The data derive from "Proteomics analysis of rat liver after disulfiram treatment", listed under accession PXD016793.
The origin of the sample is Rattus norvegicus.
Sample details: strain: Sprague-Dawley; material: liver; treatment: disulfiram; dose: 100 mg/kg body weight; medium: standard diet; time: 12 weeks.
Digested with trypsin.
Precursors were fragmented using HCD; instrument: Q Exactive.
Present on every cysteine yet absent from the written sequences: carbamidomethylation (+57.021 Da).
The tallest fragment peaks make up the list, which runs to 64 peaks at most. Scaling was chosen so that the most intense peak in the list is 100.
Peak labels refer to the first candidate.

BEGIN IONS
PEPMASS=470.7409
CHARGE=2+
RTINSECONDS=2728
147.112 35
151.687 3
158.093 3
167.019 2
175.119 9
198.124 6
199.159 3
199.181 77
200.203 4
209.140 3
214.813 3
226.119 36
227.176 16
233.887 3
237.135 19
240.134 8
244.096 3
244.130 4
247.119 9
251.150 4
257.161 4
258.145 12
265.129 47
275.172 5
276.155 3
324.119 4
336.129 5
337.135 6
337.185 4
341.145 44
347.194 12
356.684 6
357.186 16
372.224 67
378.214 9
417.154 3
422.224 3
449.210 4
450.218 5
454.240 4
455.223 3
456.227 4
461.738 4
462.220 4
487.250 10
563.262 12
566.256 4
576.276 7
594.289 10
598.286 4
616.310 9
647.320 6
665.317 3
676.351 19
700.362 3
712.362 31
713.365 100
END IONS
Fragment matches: 147.11 (y1 +K), 276.16 (y2 +E), 347.19 (y3 +A), 462.22 (y4 +D), 563.26 (y5 +T), 676.35 (y6 +L), 265.13 (b2 +[Formyl]-VH), 378.21 (b3 +L), 240.13 (b4^2 +T), 594.29 (b5 +D), 665.32 (b6 +A), 258.15 (y2-H2O), 247.12 (b2-H2O), 576.28 (b5-H2O), 647.32 (b6-H2O), 237.14 (a2), 461.74 (p-H2O^2)
First choice: [Formyl]-VHLTDAEK (85%)
Calculated monoisotopic mass: 939.4662 Da
Bonds covered: 6 of 7
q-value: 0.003
Measured neutral mass: 939.467 Da
Order not shown by the fragments: V1-H2